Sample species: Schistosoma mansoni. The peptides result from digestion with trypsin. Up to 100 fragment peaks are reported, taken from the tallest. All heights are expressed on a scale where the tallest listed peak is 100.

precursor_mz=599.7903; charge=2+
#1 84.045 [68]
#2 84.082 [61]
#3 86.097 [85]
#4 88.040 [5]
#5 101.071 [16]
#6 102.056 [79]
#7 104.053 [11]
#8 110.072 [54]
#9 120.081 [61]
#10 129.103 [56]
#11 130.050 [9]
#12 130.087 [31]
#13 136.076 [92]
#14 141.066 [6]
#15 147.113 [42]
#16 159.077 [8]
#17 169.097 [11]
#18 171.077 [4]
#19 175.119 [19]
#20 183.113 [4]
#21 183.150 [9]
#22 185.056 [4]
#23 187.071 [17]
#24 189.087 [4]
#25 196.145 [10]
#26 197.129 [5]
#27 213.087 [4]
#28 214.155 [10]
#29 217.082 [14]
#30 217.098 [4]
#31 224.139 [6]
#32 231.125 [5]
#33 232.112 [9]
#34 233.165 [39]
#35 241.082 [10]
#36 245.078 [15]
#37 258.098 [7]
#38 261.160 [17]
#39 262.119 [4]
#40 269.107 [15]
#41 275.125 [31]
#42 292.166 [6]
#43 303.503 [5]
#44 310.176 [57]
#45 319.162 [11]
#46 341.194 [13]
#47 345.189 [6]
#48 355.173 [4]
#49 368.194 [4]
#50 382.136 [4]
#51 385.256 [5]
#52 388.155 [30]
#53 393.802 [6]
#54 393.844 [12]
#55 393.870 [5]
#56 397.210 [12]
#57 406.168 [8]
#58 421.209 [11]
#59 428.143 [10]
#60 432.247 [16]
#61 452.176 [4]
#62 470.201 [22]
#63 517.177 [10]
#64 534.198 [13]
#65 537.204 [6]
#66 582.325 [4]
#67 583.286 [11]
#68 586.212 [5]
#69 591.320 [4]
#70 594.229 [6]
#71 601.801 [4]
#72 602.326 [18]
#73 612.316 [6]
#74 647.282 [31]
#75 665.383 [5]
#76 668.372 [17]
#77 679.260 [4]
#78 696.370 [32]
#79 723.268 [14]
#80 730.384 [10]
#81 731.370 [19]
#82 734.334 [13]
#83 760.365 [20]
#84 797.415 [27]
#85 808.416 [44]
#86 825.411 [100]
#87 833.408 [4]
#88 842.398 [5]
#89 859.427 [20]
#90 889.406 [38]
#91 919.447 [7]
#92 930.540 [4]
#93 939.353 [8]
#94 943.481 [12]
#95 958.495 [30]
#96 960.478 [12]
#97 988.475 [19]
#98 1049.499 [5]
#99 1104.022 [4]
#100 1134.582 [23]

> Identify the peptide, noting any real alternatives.
RM(+15.99)DDLLEYK, 99%

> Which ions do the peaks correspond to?
147.113 -> y1 | 310.176 -> y2 | 665.383 -> y5 | 534.198 -> b4 | 647.282 -> b5 | 760.365 -> b6 | 889.406 -> b7 | 129.103 -> y1-H2O | 130.087 -> y1-NH3 | 292.166 -> y2-H2O | 421.209 -> y3-H2O | 355.173 -> b3-CH4SO | 470.201 -> b4-CH4SO | 583.286 -> b5-CH4SO | 696.370 -> b6-CH4SO | 825.411 -> b7-CH4SO | 988.475 -> b8-CH4SO | 84.045 -> Imm-E-H2O | 84.082 -> Imm-K-NH3 | 86.097 -> Imm-L/I | 88.040 -> Imm-D | 102.056 -> Imm-E | 104.053 -> Imm-M | 136.076 -> Imm-Y

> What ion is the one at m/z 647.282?
At m/z 647.282: b5, corresponding to the first 5 residues (RMDDL), charge 1+.

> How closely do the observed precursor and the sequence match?
The calculated m/z is 599.7923, so the error is -3.3 ppm.

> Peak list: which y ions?
y1, y2 and y5.